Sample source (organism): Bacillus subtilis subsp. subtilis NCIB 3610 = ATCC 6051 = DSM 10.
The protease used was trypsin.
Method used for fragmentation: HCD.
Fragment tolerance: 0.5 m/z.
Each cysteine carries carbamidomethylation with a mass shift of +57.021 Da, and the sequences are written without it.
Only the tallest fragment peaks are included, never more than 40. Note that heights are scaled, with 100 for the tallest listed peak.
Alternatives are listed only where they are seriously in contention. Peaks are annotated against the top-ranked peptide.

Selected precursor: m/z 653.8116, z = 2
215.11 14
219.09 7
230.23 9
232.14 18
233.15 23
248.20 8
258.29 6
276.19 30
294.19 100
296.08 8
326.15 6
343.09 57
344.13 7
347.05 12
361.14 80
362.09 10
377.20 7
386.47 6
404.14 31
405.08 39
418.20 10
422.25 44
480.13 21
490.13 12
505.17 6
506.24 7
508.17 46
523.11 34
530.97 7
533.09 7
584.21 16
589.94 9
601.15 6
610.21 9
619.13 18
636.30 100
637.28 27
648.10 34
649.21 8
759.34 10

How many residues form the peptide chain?
11 residues.

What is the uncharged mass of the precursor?
1305.609 Da, which is the difference m/z − 1.00728 multiplied by 2.

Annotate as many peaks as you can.
y3 (422.25); y5 (648.10); y3-18 (404.14); b3 (347.05); y6-17 (759.34); b4 (418.20); y5 isotope (649.21); b2 (219.09); y4-18 (533.09); y2-17 (258.29)

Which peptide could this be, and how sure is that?
AM[Oxidation]QALQPEM[Oxidation]QK, probability 0.99